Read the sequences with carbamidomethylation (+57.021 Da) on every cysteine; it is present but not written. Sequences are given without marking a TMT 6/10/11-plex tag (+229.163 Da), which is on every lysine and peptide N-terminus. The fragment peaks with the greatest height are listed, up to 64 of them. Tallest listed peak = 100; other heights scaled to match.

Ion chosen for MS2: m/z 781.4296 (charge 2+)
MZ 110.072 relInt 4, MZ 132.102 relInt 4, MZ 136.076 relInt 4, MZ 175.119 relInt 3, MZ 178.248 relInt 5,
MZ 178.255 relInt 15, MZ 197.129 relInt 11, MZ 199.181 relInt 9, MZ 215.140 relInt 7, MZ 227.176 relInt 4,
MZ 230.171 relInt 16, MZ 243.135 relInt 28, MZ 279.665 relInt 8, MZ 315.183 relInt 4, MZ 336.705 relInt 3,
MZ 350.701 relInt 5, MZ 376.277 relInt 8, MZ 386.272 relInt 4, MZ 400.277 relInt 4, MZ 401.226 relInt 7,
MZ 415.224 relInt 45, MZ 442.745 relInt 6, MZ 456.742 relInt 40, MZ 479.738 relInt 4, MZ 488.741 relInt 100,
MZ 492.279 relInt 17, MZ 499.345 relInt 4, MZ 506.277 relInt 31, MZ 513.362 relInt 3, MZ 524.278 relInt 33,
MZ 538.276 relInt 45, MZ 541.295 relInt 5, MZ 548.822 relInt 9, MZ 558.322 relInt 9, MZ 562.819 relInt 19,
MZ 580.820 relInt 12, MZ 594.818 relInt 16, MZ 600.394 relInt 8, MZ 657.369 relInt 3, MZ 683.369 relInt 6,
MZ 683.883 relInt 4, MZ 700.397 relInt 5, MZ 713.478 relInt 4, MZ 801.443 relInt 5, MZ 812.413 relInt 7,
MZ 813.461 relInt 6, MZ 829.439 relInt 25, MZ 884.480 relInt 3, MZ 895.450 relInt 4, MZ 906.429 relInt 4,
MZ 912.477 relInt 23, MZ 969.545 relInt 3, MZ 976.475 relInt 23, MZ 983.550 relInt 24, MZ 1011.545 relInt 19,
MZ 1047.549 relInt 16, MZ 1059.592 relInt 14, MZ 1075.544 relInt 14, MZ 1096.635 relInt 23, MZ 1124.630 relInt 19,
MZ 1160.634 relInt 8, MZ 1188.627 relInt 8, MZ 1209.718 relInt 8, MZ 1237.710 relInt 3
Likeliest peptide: RGDAAEM[Oxidation]VLIEL (secure, 99%)
Molecular formula: C64[13C]4H117N16[15N]O22S; Calculated monoisotopic mass: 1560.8384 Da; Mass error: +4.0 ppm; Explained intensity: 56%; Cleavages seen: 8 of 11; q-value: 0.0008; From protein: Large ribosomal subunit protein bL17 (rplQ, B8G1Z5); Specificity: one end was not made by the enzyme; Order not fixed by the main ion series: G2-D3, I10-E11
Identified fragments:
MZ 110.072 relInt 4 ann unknown, MZ 132.102 relInt 4 ann y1, MZ 136.076 relInt 4 ann unknown, MZ 175.119 relInt 3 ann unknown, MZ 178.248 relInt 5 ann unknown,
MZ 178.255 relInt 15 ann unknown, MZ 197.129 relInt 11 ann unknown, MZ 199.181 relInt 9 ann int. LI-CO, MZ 215.140 relInt 7 ann unknown, MZ 227.176 relInt 4 ann int. LI,
MZ 230.171 relInt 16 ann intact tag, MZ 243.135 relInt 28 ann y2-H2O, MZ 279.665 relInt 8 ann unknown, MZ 315.183 relInt 4 ann unknown, MZ 336.705 relInt 3 ann unknown,
MZ 350.701 relInt 5 ann unknown, MZ 376.277 relInt 8 ann unknown, MZ 386.272 relInt 4 ann b1, MZ 400.277 relInt 4 ann unknown, MZ 401.226 relInt 7 ann unknown,
MZ 415.224 relInt 45 ann b6++, MZ 442.745 relInt 6 ann unknown, MZ 456.742 relInt 40 ann unknown, MZ 479.738 relInt 4 ann b7-H2O++, MZ 488.741 relInt 100 ann b7++,
MZ 492.279 relInt 17 ann unknown, MZ 499.345 relInt 4 ann unknown, MZ 506.277 relInt 31 ann unknown, MZ 513.362 relInt 3 ann unknown, MZ 524.278 relInt 33 ann unknown,
MZ 538.276 relInt 45 ann b8++, MZ 541.295 relInt 5 ann b3-NH3, MZ 548.822 relInt 9 ann unknown, MZ 558.322 relInt 9 ann b3, MZ 562.819 relInt 19 ann unknown,
MZ 580.820 relInt 12 ann unknown, MZ 594.818 relInt 16 ann b9++, MZ 600.394 relInt 8 ann unknown, MZ 657.369 relInt 3 ann unknown, MZ 683.369 relInt 6 ann b5-NH3,
MZ 683.883 relInt 4 ann unknown, MZ 700.397 relInt 5 ann b5, MZ 713.478 relInt 4 ann unknown, MZ 801.443 relInt 5 ann a6, MZ 812.413 relInt 7 ann b6-NH3,
MZ 813.461 relInt 6 ann unknown, MZ 829.439 relInt 25 ann b6, MZ 884.480 relInt 3 ann unknown, MZ 895.450 relInt 4 ann unknown, MZ 906.429 relInt 4 ann unknown,
MZ 912.477 relInt 23 ann b7-CH4SO, MZ 969.545 relInt 3 ann unknown, MZ 976.475 relInt 23 ann b7, MZ 983.550 relInt 24 ann unknown, MZ 1011.545 relInt 19 ann b8-CH4SO,
MZ 1047.549 relInt 16 ann a8, MZ 1059.592 relInt 14 ann unknown, MZ 1075.544 relInt 14 ann b8, MZ 1096.635 relInt 23 ann unknown, MZ 1124.630 relInt 19 ann b9-CH4SO,
MZ 1160.634 relInt 8 ann a9, MZ 1188.627 relInt 8 ann b9, MZ 1209.718 relInt 8 ann unknown, MZ 1237.710 relInt 3 ann b10-CH4SO

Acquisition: Sample: Desulfitobacterium hafniense DCB-2. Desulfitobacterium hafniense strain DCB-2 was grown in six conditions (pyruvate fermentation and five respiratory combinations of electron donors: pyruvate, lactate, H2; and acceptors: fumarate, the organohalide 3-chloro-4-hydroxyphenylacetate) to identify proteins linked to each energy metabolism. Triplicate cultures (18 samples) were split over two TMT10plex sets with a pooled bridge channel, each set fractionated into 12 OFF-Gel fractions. Experimental condition: strain: DCB-2; material: cells; extract: OFF-Gel peptide fraction; fraction: 01. Peptides were produced with trypsin as the protease. MS instrument: Orbitrap Fusion Lumos | fragmentation: HCD.